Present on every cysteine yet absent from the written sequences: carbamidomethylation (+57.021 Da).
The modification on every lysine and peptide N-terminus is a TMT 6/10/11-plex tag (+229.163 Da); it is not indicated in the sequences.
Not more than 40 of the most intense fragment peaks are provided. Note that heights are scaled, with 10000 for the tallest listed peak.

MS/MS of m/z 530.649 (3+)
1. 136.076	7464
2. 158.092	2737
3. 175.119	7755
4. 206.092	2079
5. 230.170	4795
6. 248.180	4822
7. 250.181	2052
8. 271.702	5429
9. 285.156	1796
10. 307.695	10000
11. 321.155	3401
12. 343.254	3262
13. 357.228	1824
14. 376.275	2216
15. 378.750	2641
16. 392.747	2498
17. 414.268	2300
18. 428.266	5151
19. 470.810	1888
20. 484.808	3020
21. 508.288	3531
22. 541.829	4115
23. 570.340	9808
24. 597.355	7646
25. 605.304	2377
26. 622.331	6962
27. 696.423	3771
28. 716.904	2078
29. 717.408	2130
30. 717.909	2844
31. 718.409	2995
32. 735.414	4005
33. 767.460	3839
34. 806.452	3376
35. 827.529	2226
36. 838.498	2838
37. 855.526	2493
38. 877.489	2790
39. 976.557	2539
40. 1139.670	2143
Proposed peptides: {"LRDVAALNGLYR": 0.99}
Elemental formula: C68[13C]4H121N20[15N]O19
Intensity explained: 79%
Cleavages seen: 10 of 11
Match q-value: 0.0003
Residues whose order the peaks leave open: L10-Y11
Annotated peaks: immonium Y 136.076 | y1-17 158.092 | y1 175.119 | whole tag 230.170 | b2(2+) 250.181 | internal LNG 285.156 | b3(2+) 307.695 | y2-17 321.155 | b1 343.254 | b4(2+) 357.228 | b5(2+) 392.747 | b6(2+) 428.266 | b7(2+) 484.808 | y4 508.288 | b8(2+) 541.829 | b9(2+) 570.340 | b3-17 597.355 | y5-17 605.304 | y5 622.331 | b4-17 696.423 | y6 735.414 | b5-17 767.460 | y7 806.452 | a6 827.529 | b6-17 838.498 | b6 855.526 | y8 877.489 | y9 976.557 | b9 1139.670

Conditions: The sample was obtained from Homo sapiens. Sample details: material: lung tissue; clinical group: never-smoker lung adenocarcinoma without EGFR or ALK alteration; extract: tryptic peptides, high-pH reversed-phase fraction, global proteome; fraction: 14. The digest was prepared with trypsin. The instrument in this experiment was Q Exactive; ions were fragmented by HCD.